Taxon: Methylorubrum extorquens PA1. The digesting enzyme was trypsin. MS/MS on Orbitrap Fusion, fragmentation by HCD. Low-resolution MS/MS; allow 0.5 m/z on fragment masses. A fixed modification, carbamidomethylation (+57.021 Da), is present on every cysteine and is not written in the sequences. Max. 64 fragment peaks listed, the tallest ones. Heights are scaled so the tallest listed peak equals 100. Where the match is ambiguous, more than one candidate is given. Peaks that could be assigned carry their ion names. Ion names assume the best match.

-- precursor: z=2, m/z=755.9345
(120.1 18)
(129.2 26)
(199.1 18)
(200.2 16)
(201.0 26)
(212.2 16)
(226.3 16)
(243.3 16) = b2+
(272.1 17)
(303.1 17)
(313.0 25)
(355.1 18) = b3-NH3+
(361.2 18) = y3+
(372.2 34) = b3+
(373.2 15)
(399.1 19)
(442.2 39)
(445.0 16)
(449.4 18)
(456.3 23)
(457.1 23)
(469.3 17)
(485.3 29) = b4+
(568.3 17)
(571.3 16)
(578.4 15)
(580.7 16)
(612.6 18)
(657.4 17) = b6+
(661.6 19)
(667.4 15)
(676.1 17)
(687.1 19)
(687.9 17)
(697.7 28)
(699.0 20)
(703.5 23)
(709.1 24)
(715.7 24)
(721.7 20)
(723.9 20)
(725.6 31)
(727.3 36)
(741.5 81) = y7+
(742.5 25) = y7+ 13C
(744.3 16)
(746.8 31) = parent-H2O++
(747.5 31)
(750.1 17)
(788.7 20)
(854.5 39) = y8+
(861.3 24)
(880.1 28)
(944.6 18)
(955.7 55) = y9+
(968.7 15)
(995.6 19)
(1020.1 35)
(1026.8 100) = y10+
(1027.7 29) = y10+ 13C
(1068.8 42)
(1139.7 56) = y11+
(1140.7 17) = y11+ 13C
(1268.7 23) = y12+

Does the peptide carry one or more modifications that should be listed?
Yes, modified as follows: carbamylation on the N-terminus.

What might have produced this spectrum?
[+43.0058]-AKEIATLPAIVGER - strong

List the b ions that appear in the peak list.
b2, b3, b4 and b6.

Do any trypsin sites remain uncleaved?
Missed cleavage count: 1; located after K2.

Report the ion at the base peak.
At m/z 1026.8 the ion is y10+, which denotes the last 10 residues (ATLPAIVGER), charge 1+.